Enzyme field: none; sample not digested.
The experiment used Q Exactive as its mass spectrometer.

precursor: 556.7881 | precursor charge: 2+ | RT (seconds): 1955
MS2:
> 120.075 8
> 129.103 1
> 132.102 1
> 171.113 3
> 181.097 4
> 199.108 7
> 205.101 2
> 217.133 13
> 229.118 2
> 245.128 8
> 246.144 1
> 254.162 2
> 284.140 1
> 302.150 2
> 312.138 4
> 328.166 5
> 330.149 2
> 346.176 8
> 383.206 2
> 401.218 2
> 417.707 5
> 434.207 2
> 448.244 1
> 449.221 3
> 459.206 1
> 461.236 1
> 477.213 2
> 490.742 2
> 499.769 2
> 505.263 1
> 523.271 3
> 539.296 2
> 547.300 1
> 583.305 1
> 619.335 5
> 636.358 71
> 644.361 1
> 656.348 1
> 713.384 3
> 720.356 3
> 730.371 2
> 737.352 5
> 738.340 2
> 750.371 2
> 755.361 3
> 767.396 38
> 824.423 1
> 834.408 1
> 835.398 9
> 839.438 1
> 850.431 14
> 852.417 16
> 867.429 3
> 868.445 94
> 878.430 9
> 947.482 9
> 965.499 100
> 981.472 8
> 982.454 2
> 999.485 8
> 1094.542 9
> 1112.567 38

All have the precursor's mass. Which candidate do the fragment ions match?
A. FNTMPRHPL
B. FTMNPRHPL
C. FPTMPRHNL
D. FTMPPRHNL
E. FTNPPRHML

Candidate C. The b and y ion matches total 3 for A, 3 for B, 13 for C, 10 for D and 5 for E.

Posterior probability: 99%
Fragment annotation:
y1 132.102
internal-PT-CO 171.113
internal-PT-H2O 181.097
internal-PT 199.108
a2 217.133
y2-NH3 229.118
b2 245.128
y2 246.144
internal-PR 254.162
internal-PTM-H2O 312.138
b3-H2O 328.166
internal-PTM 330.149
b3 346.176
y3 383.206
a4 449.221
b4-H2O 459.206
b4 477.213
internal-PRHN 505.263
internal-PTMPR 583.305
y5-NH3 619.335
y5 636.358
internal-PTMPRH 720.356
b6 730.371
y6-NH3 750.371
y6 767.396
a7 839.438
y7-H2O 850.431
b7 867.429
y7 868.445
y8-H2O 947.482
y8 965.499
b8 981.472
parent 1112.567